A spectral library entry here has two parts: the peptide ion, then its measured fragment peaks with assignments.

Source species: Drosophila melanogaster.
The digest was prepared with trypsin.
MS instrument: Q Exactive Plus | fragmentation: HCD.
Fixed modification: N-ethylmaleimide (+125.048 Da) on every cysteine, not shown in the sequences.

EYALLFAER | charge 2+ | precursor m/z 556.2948
(84.05,6) "E-H2O immonium",
(86.10,99) "L/I immonium",
(90.10,4),
(97.24,6),
(102.06,9) "a1",
(120.08,7) "F immonium",
(136.08,12) "Y immonium",
(137.10,3),
(137.12,6),
(155.13,5),
(157.13,6) "int(AL-CO)",
(159.08,5),
(175.12,14) "y1",
(185.13,9) "int(AL)",
(199.18,8) "int(LL-CO)",
(227.18,4) "int(LL)",
(235.11,6) "int(YA)",
(247.11,19),
(265.12,55) "a2",
(275.10,12) "b2-H2O",
(293.11,25) "b2",
(304.16,5) "y2",
(318.15,10),
(346.14,30) "b3-H2O",
(364.15,19) "b3",
(375.20,30) "y3",
(431.23,19),
(459.22,22) "b4-H2O",
(477.24,4) "b4",
(498.30,3),
(522.27,100) "y4",
(533.31,7),
(572.31,4) "b5-H2O",
(577.37,4),
(634.88,6),
(635.35,94) "y5",
(691.42,8),
(748.44,39) "y6",
(755.94,6),
(819.47,52) "y7"
Est. probability: 0.99

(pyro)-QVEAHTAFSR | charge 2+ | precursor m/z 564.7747
(84.05,27) "a1",
(84.08,29),
(86.10,89),
(99.06,48),
(102.06,42) "E immonium",
(110.07,59) "H immonium",
(120.08,24) "F immonium",
(129.10,54),
(130.07,23),
(132.08,31),
(137.12,29),
(147.11,31),
(175.12,22) "y1",
(183.11,25) "a2",
(187.09,61),
(200.14,53),
(201.09,19),
(211.11,19) "b2",
(228.13,26),
(230.13,77),
(258.12,89),
(340.15,26) "b3",
(350.68,21) "y6-H2O++",
(359.69,51) "y6++",
(362.20,19),
(386.20,18) "y7-H2O++",
(395.20,32) "y7++",
(435.25,30),
(480.26,35) "y4",
(520.25,19) "a5",
(528.29,21),
(548.25,24) "b5",
(555.77,96) "precursor-H2O++",
(581.30,70) "y5",
(612.35,27),
(683.38,42),
(685.36,21),
(718.36,32) "y6",
(782.45,21),
(869.48,100)
Est. probability: 0.99

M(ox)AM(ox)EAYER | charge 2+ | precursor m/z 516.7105
(72.08,36),
(74.06,44),
(84.08,46),
(86.10,27),
(102.06,26) "E immonium",
(110.07,56),
(128.07,47),
(129.10,82),
(130.09,22),
(137.12,22),
(147.11,32),
(175.12,71) "y1",
(191.09,64) "a2",
(209.10,20),
(217.08,19),
(219.08,39) "b2",
(225.10,32),
(226.12,32),
(244.13,21),
(270.15,22),
(302.12,21) "b3-CH4SO",
(304.16,23) "y2",
(350.63,31),
(394.15,25),
(408.68,20),
(416.19,19),
(448.18,21),
(452.71,40),
(458.24,20),
(467.22,40) "y3",
(484.71,100) "precursor-CH4SO++",
(484.76,23),
(507.71,24) "precursor-H2O++",
(538.26,30) "y4",
(605.27,19),
(667.31,47) "y5",
(750.34,23) "y6-CH4SO",
(763.29,20),
(789.39,29),
(814.34,49) "y6"
Est. probability: 0.99

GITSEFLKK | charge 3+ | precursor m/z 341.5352
(72.08,7),
(74.06,24) "y1++",
(75.06,13),
(84.05,5) "E-H2O immonium",
(84.08,17) "K-NH3 immonium",
(86.10,76) "L/I immonium",
(102.06,5) "E immonium",
(120.08,18) "F immonium",
(128.11,8),
(129.10,44) "y1-H2O",
(130.09,8) "y1-NH3",
(136.08,26),
(143.08,5),
(143.12,100) "a2",
(147.11,14) "y1",
(159.08,5),
(161.09,16) "int(TS-CO)",
(171.08,5) "int(TS-H2O)",
(171.11,14) "b2",
(173.13,5),
(185.13,6),
(189.09,16) "int(TS)",
(199.18,6),
(201.12,5),
(235.11,12),
(242.19,6) "int(LK)",
(275.21,6) "y2",
(298.21,5),
(335.53,6) "precursor-H2O+++",
(359.03,56),
(361.03,5),
(376.22,11) "y6++",
(411.30,9),
(419.23,11),
(426.75,25) "y7++",
(524.38,7),
(535.36,9) "y4",
(619.35,12),
(664.40,15) "y5",
(751.44,11) "y6"
Est. probability: 0.99